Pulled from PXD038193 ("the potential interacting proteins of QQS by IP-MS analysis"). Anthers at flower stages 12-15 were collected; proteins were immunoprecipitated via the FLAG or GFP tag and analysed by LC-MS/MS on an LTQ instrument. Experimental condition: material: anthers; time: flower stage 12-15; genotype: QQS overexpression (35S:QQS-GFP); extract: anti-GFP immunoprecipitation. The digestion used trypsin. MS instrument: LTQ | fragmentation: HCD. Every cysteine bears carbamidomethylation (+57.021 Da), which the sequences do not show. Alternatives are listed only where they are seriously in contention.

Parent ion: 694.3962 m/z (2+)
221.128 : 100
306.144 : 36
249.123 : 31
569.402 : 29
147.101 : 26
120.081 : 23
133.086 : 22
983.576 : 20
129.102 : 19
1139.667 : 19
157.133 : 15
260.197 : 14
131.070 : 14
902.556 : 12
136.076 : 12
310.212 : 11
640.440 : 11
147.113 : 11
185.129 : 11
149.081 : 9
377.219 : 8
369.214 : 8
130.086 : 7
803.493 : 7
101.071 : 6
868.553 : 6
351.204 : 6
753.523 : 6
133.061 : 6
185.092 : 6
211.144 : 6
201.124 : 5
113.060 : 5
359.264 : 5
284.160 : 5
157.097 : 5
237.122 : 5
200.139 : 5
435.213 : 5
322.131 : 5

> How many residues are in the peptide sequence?
Its length is 13 residues.

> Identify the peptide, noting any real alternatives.
TFGVDDLAPLVLK
ID confidence: 99%

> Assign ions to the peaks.
120.081: F immonium, 129.102: y(1)-H2O+, 130.086: y(1)-NH3+, 147.113: y(1)+, 157.097: int GV, 157.133: int LA-CO, 185.129: int LA, 211.144: int PL, 221.128: a(2)+, 249.123: b(2)+, 260.197: y(2)+, 306.144: b(3)+, 310.212: int PLV, 359.264: y(3)+, 569.402: y(5)+, 640.440: y(6)+, 753.523: y(7)+, 868.553: y(8)+, 983.576: y(9)+, 1139.667: y(11)+